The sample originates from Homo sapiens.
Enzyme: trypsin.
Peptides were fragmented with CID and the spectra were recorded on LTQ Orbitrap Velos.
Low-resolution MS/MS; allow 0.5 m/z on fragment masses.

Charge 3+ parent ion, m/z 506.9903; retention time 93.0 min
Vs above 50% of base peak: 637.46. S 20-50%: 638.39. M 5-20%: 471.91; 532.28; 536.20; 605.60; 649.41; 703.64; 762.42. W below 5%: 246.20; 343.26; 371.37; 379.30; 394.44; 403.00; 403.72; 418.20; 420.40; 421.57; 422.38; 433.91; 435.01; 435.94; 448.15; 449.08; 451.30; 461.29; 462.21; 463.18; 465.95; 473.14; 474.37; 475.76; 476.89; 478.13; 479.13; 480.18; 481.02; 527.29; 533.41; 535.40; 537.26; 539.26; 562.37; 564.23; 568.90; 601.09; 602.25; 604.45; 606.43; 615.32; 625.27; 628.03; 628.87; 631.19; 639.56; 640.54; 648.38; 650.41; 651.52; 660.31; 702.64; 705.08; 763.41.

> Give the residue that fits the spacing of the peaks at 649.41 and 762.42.
That is a gap of 113.01, so it matches leucine or isoleucine (L/I) (residue mass 113.08).

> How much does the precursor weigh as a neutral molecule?
1517.949 Da, from (m/z − 1.00728) × 3.

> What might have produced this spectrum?
IK[Label:2H(4)]PLGPM[Oxidation]LLNGLTK[Label:2H(4)], 0.99

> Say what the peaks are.
* 246.20 = b2
* 435.94 = b8(2+)
* 532.28 = y10(2+)
* 536.20 = y5
* 537.26 = y5 isotope
* 637.46 = y12(2+)
* 649.41 = y6
* 650.41 = y6 isotope
* 703.64 = y13(2+)
* 762.42 = y7
* 763.41 = y7 isotope

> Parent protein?
Proteasome adapter and scaffold protein ECM29 (ECPAS, Q5VYK3), residues 391 to 404.

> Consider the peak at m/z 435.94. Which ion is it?
m/z 435.94: b8(2+), the first 8 residues (IKPLGPML), charge 2+.

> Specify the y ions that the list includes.
y5, y6, y7, y10, y12 and y13.

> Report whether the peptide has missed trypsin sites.
None were missed.